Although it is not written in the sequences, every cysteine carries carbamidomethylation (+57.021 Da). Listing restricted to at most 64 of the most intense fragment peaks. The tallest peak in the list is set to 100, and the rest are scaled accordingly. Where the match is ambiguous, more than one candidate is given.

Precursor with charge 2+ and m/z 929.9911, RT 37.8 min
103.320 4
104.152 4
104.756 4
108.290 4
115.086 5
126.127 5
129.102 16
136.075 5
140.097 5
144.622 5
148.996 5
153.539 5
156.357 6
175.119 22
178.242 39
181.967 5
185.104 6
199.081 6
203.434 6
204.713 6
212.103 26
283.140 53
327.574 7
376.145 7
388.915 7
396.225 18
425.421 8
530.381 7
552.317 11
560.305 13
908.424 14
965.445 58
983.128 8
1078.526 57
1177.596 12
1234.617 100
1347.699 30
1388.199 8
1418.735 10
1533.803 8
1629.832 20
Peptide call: KTPNAIGVIGSNW(+3.99)LNDR [0.80]
Peaks accounted for: 175.119 y1, 908.424 y7, 965.445 y8, 1078.526 y9, 1177.596 y10, 1234.617 y11, 1347.699 y12, 1418.735 y13, 1629.832 y15, 212.103 internal PN, 283.140 internal PNA, 396.225 internal PNAI, 552.317 internal PNAIGV

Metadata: Organism of origin: Prevotella intermedia ATCC 25611 = DSM 20706. Conditions of this sample: strain: ATCC 25611; medium: brain-heart infusion and tryptic soy broth with hemin, vitamin K and cysteine; time: 24 h growth. Enzymatic digestion was performed using trypsin. Data acquired on Orbitrap Fusion Lumos.